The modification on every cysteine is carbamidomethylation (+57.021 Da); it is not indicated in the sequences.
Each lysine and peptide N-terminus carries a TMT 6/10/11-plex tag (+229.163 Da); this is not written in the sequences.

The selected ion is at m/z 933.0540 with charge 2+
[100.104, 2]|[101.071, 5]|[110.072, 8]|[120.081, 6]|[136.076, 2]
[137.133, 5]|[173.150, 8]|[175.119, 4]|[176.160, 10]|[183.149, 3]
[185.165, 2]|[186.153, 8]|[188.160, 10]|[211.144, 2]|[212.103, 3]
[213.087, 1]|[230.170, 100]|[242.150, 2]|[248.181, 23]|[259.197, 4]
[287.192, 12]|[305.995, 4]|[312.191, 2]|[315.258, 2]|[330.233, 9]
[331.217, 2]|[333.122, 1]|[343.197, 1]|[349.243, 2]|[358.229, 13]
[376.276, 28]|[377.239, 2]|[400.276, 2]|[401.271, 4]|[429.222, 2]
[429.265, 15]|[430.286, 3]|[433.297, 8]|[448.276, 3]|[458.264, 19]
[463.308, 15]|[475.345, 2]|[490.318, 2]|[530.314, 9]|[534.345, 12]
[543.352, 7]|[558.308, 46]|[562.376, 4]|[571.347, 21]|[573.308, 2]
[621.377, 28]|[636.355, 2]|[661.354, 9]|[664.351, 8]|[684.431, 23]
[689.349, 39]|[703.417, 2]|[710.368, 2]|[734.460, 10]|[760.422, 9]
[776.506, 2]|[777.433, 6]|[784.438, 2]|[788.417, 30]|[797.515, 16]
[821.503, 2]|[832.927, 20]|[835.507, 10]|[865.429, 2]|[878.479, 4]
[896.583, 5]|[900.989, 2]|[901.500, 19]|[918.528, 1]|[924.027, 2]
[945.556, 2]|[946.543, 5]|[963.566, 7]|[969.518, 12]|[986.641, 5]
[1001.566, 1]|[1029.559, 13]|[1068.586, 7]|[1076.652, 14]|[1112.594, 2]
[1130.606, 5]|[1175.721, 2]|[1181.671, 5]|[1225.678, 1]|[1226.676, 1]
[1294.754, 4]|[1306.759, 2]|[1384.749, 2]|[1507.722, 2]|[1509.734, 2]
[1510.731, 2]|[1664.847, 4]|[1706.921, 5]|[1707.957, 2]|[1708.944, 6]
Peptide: PMILLVGQYSTGK, secure
Modified residues: only the fixed ones; Monoisotopic mass: 1864.0898 Da; Explained intensity: 37%; From protein: EH domain-containing protein 4 (Ehd4, Q9EQP2); Protein positions: 62-74; Taxon: Mus musculus; Measured neutral mass: 1864.093 Da
Explained peaks: Imm-Q (101.071); Imm-Y (136.076); cleaved tag (230.170); y1 (376.276); y2 (433.297); b2 (458.264); y3 (534.345); a3 (543.352); b3 (571.347); y4 (621.377); b4 (684.431); y5 (784.438); b5 (797.515); b6 (896.583); y7 (969.518); y8 (1068.586); y9 (1181.671); y10 (1294.754)

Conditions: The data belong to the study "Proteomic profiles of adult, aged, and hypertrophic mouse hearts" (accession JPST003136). The biological source of the sample is Mus musculus. Left ventricles homogenized and sonicated, trypsin digested, TMT 10-plex labelled, high-pH reversed-phase fractionated; nanoLC on Easy-nLC, 120 min gradient, Q-Exactive HF DDA top 15. Sample conditions: strain: C57BL/6J; material: heart left ventricle. The sample was digested using trypsin. Frag. method: HCD.